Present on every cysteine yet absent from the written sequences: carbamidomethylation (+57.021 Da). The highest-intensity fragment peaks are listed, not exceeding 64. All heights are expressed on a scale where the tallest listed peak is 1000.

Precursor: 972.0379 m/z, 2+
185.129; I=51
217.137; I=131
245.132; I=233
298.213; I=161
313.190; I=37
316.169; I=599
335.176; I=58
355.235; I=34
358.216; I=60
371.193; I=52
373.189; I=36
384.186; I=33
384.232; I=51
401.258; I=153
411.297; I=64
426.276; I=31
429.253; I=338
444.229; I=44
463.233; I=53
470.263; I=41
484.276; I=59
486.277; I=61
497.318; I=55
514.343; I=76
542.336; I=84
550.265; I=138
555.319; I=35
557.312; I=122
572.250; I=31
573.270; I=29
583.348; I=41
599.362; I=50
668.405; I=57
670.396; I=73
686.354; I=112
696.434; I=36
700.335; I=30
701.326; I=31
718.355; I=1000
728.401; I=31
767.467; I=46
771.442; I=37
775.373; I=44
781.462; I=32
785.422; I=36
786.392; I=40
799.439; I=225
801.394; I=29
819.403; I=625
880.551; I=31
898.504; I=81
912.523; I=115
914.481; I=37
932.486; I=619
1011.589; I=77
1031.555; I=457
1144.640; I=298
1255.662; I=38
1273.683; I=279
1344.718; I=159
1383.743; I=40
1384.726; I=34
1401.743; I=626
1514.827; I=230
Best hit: MLALLGAELVLTPASQGMK
ID confidence: high, 99%
Molecular formula: C86H151N21O25S2
Calculated mass: 1942.0631 Da
Precursor mass error: -1.0 ppm
Explained intensity: 85%
Protein match: cysteine synthase (cysK, A0A3G8M5J6)
Protein positions: 124-142
Precursor neutral mass: 1942.061 Da
Order not fixed by the main ion series: M1-L2, P13-A14, G17-K19
Peak assignments: {"y7": 718.36, "y14": 1401.74, "y8": 819.40, "y9": 932.49, "b3": 316.17, "y10": 1031.56, "b4": 429.25, "y11": 1144.64, "y12": 1273.68, "b2": 245.13, "y15": 1514.83, "b8": 799.44, "int. LAL": 298.21, "y13": 1344.72, "a4": 401.26, "y5": 550.27, "a2": 217.14, "b9": 912.52, "b5": 542.34, "b10": 1011.59, "a5": 514.34, "b7": 670.40, "int. LALL": 411.30, "y3": 335.18, "y4": 463.23, "int. LGAE": 371.19, "int. LA": 185.13, "b6": 599.36, "y14-H2O": 1383.74, "y12-H2O": 1255.66, "a8": 771.44, "y9-H2O": 914.48, "y14-NH3": 1384.73, "int. ALLG": 355.24, "int. PASQ": 384.19, "y7-NH3": 701.33, "int. PASQGM": 572.25, "y8-H2O": 801.39}

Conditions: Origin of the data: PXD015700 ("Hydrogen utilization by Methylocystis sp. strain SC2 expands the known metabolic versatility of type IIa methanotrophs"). Biological source: Methylocystis hydrogenophila. Conditions of this sample: strain: SC2; material: cells. Digestion protease: trypsin. Spectrometer: Q Exactive.